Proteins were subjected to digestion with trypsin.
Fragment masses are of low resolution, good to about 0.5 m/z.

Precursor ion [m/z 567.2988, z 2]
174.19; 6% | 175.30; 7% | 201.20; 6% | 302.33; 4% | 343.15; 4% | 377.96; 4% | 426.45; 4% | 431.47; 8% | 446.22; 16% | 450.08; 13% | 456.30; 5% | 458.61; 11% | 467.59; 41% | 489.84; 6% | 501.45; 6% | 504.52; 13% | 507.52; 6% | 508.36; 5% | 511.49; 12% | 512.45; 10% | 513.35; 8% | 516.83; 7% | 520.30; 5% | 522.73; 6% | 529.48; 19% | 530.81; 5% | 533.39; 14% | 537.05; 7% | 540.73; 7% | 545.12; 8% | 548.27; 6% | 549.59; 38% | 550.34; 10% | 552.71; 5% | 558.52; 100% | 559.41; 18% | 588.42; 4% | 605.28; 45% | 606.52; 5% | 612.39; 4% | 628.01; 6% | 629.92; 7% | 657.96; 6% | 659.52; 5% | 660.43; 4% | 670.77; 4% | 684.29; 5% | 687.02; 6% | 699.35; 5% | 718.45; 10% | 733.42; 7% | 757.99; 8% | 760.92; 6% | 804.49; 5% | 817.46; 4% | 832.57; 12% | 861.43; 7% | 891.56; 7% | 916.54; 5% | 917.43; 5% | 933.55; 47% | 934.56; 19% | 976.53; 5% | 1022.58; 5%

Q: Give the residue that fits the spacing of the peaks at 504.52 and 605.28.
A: The gap equals 100.76 and corresponds to threonine (T), which has a residue mass of 101.05.

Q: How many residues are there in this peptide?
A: 10 residues.

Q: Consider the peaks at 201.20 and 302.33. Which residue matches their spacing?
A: The spacing comes out at 101.13. That corresponds to threonine (T), residue mass 101.05.

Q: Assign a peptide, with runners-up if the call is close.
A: TVTNLTNNTR [high, 99%]

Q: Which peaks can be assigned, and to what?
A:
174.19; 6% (n/a) | 175.30; 7% (y1) | 201.20; 6% (b2) | 302.33; 4% (b3) | 343.15; 4% (n/a) | 377.96; 4% (n/a) | 426.45; 4% (n/a) | 431.47; 8% (n/a) | 446.22; 16% (n/a) | 450.08; 13% (n/a) | 456.30; 5% (n/a) | 458.61; 11% (n/a) | 467.59; 41% (y8²⁺) | 489.84; 6% (n/a) | 501.45; 6% (n/a) | 504.52; 13% (y4) | 507.52; 6% (n/a) | 508.36; 5% (n/a) | 511.49; 12% (b5-H2O) | 512.45; 10% (n/a) | 513.35; 8% (n/a) | 516.83; 7% (n/a) | 520.30; 5% (n/a) | 522.73; 6% (n/a) | 529.48; 19% (b5) | 530.81; 5% (n/a) | 533.39; 14% (n/a) | 537.05; 7% (n/a) | 540.73; 7% (n/a) | 545.12; 8% (n/a) | 548.27; 6% (n/a) | 549.59; 38% (n/a) | 550.34; 10% (n/a) | 552.71; 5% (n/a) | 558.52; 100% (precursor-H2O²⁺) | 559.41; 18% (n/a) | 588.42; 4% (y5-NH3) | 605.28; 45% (y5) | 606.52; 5% (n/a) | 612.39; 4% (b6-H2O) | 628.01; 6% (n/a) | 629.92; 7% (n/a) | 657.96; 6% (n/a) | 659.52; 5% (n/a) | 660.43; 4% (n/a) | 670.77; 4% (n/a) | 684.29; 5% (n/a) | 687.02; 6% (n/a) | 699.35; 5% (n/a) | 718.45; 10% (y6) | 733.42; 7% (n/a) | 757.99; 8% (n/a) | 760.92; 6% (n/a) | 804.49; 5% (n/a) | 817.46; 4% (n/a) | 832.57; 12% (y7) | 861.43; 7% (n/a) | 891.56; 7% (n/a) | 916.54; 5% (y8-NH3) | 917.43; 5% (n/a) | 933.55; 47% (y8) | 934.56; 19% (y8 13C) | 976.53; 5% (n/a) | 1022.58; 5% (n/a)

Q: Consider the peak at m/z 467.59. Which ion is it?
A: The identity of the m/z 467.59 peak is y8²⁺: the last 8 residues (TNLTNNTR), charge 2+.